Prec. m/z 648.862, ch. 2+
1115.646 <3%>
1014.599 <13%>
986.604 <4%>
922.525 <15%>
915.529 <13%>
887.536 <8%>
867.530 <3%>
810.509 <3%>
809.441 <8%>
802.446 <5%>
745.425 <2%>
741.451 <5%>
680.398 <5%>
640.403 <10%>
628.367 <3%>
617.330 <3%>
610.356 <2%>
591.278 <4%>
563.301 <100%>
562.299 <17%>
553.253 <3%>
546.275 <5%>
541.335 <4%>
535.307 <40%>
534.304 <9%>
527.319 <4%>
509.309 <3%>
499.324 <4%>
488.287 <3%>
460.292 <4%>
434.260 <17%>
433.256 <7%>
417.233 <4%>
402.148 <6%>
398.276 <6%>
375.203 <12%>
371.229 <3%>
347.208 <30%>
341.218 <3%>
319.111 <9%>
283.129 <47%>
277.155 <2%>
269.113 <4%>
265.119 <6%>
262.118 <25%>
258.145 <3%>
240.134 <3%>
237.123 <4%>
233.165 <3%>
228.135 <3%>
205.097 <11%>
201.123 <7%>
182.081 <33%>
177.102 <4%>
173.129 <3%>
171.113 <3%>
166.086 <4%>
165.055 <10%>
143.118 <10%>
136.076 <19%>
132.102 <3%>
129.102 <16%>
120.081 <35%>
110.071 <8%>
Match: FGGIIEKGLVTY (0.99)
Share of listed intensity explained: 48%
Backbone bonds with an ion: 10 of 11
Protein: CCR4-NOT transcription complex subunit 1 (CNOT1, A5YKK6)
Protein positions: 917-928
Measured neutral mass: 1295.709 Da
Order not fixed by the main ion series: F1-G2
Fragment matches:
- 120.081: F immonium
- 136.076: Y immonium
- 177.102: a2
- 182.081: y1
- 205.097: b2
- 228.135: int(GGI)
- 262.118: b3
- 265.119: y2-H2O
- 283.129: y2
- 341.218: int(GGII)
- 347.208: a4
- 371.229: int(IEK)
- 375.203: b4
- 398.276: int(KGLV)
- 460.292: a5
- 488.287: b5
- 617.330: b6
- 680.398: y6
- 745.425: b7
- 802.446: b8
- 809.441: y7
- 887.536: a9
- 915.529: b9
- 922.525: y8
- 986.604: a10
- 1014.599: b10
- 1115.646: b11

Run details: Organisms in this study: Homo sapiens and Human immunodeficiency virus 1. Sample details: strain: CD4.221-C*12:02; material: B lymphoblastoid cells; treatment: HIV-1 NL4-3 PolV472A infection; genotype: virus Pol V472A mutant; time: 3 days post infection; extract: HLA class I peptides (W6/32 immunoprecipitation); fraction: even fraction pool. A protease was not used on the sample before the peptides were measured. Note that the instrument was Q Exactive HF.